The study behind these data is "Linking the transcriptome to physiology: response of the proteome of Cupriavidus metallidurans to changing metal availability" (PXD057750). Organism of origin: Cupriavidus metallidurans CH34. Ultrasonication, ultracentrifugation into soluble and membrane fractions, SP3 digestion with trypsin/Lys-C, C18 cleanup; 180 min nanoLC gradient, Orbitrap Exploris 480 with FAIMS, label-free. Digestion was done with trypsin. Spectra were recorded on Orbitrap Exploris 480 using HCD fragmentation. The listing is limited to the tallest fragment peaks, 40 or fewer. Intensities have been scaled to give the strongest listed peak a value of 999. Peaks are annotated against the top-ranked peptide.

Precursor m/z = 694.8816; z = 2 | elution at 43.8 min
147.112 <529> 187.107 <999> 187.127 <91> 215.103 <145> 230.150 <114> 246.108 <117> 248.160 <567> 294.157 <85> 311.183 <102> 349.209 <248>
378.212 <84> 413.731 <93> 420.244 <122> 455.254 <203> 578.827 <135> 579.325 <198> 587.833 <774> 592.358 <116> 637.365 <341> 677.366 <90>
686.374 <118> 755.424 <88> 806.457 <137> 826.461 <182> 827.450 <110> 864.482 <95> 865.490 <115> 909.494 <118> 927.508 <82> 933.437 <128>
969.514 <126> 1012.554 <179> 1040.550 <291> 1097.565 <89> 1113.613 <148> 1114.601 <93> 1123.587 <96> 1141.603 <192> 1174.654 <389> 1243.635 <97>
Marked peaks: 147.112 y1, 248.160 y2, 349.209 y3, 420.244 y4, 864.482 y8, 1174.654 y11, 587.833 y11^2, 637.365 y12^2, 215.103 b2, 806.457 b8, 969.514 b9, 1040.550 b10, 1141.603 b11, 230.150 y2-H2O, 578.827 y11-H2O^2, 1123.587 b11-H2O, 187.107 a2, 1012.554 a10, 311.183 int. PGR, 592.358 int. PGRPAL
Assignment: DVPGRPALYATTK
P(correct): 99%
Alternative assignments: none
Mods: none
Share of listed intensity explained: 71%
Bond coverage: 8 of 12
Measured neutral mass: 1387.749 Da
Residues whose order the peaks leave open: P3-R5, P6-L8